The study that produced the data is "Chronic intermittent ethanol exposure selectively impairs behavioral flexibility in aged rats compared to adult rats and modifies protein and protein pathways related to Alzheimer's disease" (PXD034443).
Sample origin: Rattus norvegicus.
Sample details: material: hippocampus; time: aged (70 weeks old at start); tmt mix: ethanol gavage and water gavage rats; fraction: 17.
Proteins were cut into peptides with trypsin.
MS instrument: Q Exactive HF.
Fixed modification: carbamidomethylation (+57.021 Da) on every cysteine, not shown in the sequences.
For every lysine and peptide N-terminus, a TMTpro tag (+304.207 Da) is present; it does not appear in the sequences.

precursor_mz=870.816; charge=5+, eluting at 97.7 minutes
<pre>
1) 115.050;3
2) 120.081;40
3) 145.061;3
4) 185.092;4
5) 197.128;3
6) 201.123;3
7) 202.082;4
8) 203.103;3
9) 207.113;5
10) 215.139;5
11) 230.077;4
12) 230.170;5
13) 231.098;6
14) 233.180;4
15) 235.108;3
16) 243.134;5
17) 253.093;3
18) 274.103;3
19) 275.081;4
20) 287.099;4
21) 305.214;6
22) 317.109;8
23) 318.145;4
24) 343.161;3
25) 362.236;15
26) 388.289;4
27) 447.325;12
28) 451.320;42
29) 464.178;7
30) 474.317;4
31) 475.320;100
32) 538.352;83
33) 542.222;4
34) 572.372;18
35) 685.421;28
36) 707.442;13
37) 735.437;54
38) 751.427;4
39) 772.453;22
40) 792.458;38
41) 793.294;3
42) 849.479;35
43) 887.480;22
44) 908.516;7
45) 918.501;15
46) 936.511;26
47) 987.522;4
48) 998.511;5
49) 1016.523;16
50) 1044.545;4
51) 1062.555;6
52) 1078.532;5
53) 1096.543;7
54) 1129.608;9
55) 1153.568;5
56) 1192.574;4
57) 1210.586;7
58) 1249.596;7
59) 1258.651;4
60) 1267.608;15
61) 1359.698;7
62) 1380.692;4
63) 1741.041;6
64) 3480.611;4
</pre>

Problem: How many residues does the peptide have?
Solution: It has 38 residues.

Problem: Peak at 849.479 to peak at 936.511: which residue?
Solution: The spacing of 87.032 matches serine (S), whose residue mass is 87.032.

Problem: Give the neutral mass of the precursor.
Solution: In daltons, 4349.044, from (m/z − 1.00728) × 5.

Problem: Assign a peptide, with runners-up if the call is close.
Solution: GLPYGGSCGGGIDGGGSSVTTSGEFSNDITELEDSFSK - 99%

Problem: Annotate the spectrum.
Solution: 115.050 (internal GG) | 120.081 (immonium F) | 145.061 (internal GS) | 185.092 (internal TT-18) | 197.128 (internal IT-18) | 201.123 (internal VT) | 202.082 (internal SN) | 203.103 (internal TT) | 207.113 (internal FS-28) | 215.139 (internal IT) | 230.077 (internal ND) | 231.098 (internal TE) | 235.108 (internal FS) | 243.134 (internal EL) | 274.103 (internal SGE) | 275.081 (internal CGG) | 287.099 (internal DGGG) | 305.214 (cleaved tag) | 317.109 (internal SND) | 318.145 (internal PYG) | 343.161 (internal NDI) | 362.236 (b1) | 447.325 (a2) | 451.320 (y1) | 464.178 (internal FSND) | 475.320 (b2) | 538.352 (y2) | 572.372 (b3) | 685.421 (y3) | 707.442 (a4) | 735.437 (b4) | 772.453 (y4) | 792.458 (b5) | 849.479 (b6) | 887.480 (y5) | 908.516 (a7) | 918.501 (b7-18) | 936.511 (b7) | 998.511 (y6-18) | 1016.523 (y6) | 1078.532 (b8-18) | 1096.543 (b8) | 1129.608 (y7) | 1153.568 (b9) | 1192.574 (b10-18) | 1210.586 (b10) | 1249.596 (b11-18) | 1258.651 (y8) | 1267.608 (b11) | 1359.698 (y9) | 1380.692 (b12)

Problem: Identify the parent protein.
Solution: IQ motif and Sec7 domain ArfGEF 2 (Iqsec2, A0A8I6GKX8), residues 429 to 466 (not unique: other genes encoding it, 1).

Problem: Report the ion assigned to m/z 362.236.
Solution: That peak, m/z 362.236, is b1: the first residue (G), charge 1+.

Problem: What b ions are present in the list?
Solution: b1, b2, b3, b4, b5, b6, b7, b8, b9, b10, b11 and b12.

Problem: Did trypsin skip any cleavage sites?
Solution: No.